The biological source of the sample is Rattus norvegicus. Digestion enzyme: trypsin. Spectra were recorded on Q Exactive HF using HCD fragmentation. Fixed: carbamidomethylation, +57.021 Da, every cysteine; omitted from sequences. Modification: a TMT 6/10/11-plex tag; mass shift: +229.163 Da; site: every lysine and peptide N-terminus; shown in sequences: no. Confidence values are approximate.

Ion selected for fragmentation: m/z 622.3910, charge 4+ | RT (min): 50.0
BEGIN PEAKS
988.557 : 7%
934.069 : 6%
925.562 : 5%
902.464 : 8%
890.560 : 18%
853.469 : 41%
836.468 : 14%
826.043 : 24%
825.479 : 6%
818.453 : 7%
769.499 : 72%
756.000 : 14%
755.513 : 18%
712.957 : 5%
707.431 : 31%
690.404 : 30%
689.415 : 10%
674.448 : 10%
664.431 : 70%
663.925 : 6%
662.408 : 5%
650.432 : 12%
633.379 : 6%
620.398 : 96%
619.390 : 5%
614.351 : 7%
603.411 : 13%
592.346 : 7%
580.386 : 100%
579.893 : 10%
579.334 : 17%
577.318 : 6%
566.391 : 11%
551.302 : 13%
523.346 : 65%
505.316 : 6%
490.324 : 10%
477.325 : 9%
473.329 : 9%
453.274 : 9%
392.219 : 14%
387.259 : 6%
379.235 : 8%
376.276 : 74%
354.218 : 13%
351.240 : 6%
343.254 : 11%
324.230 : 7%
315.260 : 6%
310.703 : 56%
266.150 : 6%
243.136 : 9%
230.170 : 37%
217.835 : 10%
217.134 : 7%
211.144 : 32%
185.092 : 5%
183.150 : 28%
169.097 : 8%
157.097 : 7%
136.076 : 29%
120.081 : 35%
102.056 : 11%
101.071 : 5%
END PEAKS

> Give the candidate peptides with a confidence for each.
#1 IFLAQKPAPLLESPFK | 0.99

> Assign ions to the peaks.
101.071,immonium Q
102.056,immonium E
120.081,immonium F
157.097,SP-CO internal
169.097,PA internal
183.150,PL-CO internal
185.092,SP internal
211.144,PL internal
230.170,intact tag
243.136,LE internal
266.150,PAP internal
310.703,y3²⁺
315.260,a1
324.230,PLL internal
343.254,b1
354.218,y4²⁺
376.276,y1
379.235,PAPL internal
453.274,PLLE internal
490.324,b2
523.346,y2
580.386,b6²⁺
603.411,b3
620.398,y3
664.431,b8²⁺
674.448,b4
689.415,y4-H2O
690.404,y4-NH3
707.431,y4
712.957,b9²⁺
769.499,b10²⁺
826.043,b11²⁺
836.468,y5
890.560,b12²⁺
925.562,b13-NH3²⁺
934.069,b13²⁺

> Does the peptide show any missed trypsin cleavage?
No missed cleavages.